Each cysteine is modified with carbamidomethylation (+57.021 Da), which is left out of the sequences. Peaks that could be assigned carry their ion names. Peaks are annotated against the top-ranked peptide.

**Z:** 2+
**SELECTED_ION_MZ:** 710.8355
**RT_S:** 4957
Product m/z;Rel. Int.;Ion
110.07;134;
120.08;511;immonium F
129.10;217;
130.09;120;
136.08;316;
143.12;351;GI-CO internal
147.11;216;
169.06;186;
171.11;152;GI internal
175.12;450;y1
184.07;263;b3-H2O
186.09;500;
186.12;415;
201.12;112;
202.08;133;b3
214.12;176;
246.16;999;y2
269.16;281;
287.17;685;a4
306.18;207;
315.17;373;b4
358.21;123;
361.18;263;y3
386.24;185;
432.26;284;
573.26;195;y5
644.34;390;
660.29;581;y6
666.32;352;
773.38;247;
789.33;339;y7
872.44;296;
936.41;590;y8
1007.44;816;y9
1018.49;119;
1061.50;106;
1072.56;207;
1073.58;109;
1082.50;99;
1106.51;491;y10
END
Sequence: GSGIVAFESPDDAR - 90%
Mods: none; Monoisotopic mass: 1419.6630 Da; Mass error: -4.6 ppm; Backbone bonds with an ion: 10 of 13; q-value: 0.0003; Neutral mass: 1419.656 Da

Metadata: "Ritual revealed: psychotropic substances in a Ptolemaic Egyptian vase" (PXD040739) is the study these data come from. Sample conditions: material: archaeological vase residue (pulverized pottery); extract: SDS digest with trypsin (S-Trap). Enzymatic digestion was performed using trypsin. Which instrument and fragmentation? Q Exactive Plus and HCD.